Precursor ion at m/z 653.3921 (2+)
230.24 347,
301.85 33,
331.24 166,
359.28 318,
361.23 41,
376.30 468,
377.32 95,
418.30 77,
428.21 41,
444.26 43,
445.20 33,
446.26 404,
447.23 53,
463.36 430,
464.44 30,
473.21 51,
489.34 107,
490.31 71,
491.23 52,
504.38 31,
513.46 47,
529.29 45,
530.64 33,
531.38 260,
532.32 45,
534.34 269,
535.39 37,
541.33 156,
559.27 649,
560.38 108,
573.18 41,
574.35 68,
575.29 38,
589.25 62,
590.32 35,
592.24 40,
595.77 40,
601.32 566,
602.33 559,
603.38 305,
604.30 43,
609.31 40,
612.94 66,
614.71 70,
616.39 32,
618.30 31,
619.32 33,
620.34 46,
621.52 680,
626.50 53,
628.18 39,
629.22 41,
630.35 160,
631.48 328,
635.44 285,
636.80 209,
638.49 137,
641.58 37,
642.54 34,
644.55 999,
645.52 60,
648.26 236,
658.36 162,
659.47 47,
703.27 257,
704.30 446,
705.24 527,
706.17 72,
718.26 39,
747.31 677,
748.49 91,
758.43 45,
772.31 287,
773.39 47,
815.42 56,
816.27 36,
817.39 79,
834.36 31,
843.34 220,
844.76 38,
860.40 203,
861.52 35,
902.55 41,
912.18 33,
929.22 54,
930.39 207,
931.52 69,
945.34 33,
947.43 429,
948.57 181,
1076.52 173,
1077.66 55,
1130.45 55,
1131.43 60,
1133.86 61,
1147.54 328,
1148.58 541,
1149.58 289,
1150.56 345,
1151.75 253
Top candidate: (tmt)-ESIVNASK(tmt)
Probability correct: 99%
Mods: a TMT 6/10/11-plex tag on the N-terminus and a TMT 6/10/11-plex tag on K8 | Elemental formula: C51[13C]8H102N12[15N]2O18 | Theoretical neutral mass: 1304.7706 Da | Backbone bonds with an ion: 7 of 7 | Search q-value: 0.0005 | From protein: Copine-8 (CPNE8, Q86YQ8) | Position in protein: 454-461
Fragment annotation:
  331.24 a1+
  359.28 b1+
  376.30 y1+
  377.32 y1+ M+1
  418.30 a2+
  428.21 b2-H2O+
  446.26 b2+
  447.23 b2+ M+1
  463.36 y2+
  464.44 y2+ M+1
  531.38 a3+
  534.34 y3+
  535.39 y3+ M+1
  541.33 b3-H2O+
  559.27 b3+
  560.38 b3+ M+1
  630.35 y4-H2O+ or a4+
  644.55 parent-H2O++
  648.26 y4+
  658.36 b4+
  659.47 b4+ M+1
  747.31 y5+
  748.49 y5+ M+1
  772.31 b5+
  773.39 b5+ M+1
  843.34 b6+
  860.40 y6+
  861.52 y6+ M+1
  930.39 b7+
  931.52 b7+ M+1
  947.43 y7+
  948.57 y7+ M+1

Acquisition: Biological source: Homo sapiens. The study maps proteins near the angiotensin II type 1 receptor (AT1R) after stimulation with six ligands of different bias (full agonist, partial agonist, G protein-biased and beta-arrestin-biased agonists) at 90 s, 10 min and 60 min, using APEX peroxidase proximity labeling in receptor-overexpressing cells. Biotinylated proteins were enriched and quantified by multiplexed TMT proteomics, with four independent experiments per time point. Experimental condition: material: cells (streptavidin-enriched proximity-labeled proteins); genotype: doxycycline-inducible AT1R-APEX overexpression; extract: biotin-streptavidin enrichment; method: TMT multiplexed labeling, Orbitrap. Proteins were digested with trypsin. How were the ions fragmented? By CID. Expect fragment mass errors of up to 0.5 m/z.